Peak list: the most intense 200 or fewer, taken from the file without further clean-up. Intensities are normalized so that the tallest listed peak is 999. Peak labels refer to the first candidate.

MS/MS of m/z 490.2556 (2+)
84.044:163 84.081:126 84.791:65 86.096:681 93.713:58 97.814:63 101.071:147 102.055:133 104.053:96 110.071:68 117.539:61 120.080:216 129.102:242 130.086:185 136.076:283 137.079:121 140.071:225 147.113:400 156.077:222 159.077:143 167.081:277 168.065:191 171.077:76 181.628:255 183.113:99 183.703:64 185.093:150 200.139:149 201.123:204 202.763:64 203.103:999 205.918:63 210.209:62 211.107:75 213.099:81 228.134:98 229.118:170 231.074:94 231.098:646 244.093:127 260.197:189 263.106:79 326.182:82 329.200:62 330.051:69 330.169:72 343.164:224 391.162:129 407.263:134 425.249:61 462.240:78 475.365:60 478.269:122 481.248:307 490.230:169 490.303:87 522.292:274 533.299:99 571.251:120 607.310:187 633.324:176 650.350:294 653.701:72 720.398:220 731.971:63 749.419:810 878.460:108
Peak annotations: 147.113 [y1]; 260.197 [y2]; 407.263 [y3]; 522.292 [y4]; 650.350 [y5]; 749.419 [y6]; 878.460 [y7]; 231.098 [b2]; 330.169 [b3]; 129.102 [y1-18]; 130.086 [y1-17]; 633.324 [y5-17]; 203.103 [a2]; 481.248 [precursor-18^2+]; 200.139 [internal VQ-28]; 201.123 [internal EV-28]; 211.107 [internal EV-18]; 228.134 [internal VQ]; 229.118 [internal EV]; 244.093 [internal QD]; 343.164 [internal VQD]; 391.162 [internal QDF]; 490.230 [internal VQDF]; 84.044 [Imm-E-18]; 84.081 [Imm-K-17]; 86.096 [Imm-L/I]; 101.071 [Imm-Q]; 102.055 [Imm-E]; 120.080 [Imm-F]
Candidate sequences:
- TEVQDFIK	firm, 99%
Modified residues: none; Molecular formula: C44H70N10O15; Calculated monoisotopic mass: 978.5022 Da; Share of listed intensity explained: 64%; Neutral mass: 978.497 Da

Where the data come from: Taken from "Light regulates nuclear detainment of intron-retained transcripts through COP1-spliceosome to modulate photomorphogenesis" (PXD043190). The sample under study is from Arabidopsis thaliana. Sample conditions: genotype: DCS2 overexpression (YFP tag); treatment: immunoprecipitation bait DCS2 (YFP tag). The proteins underwent trypsin digestion. Acquisition: HCD on Orbitrap Fusion.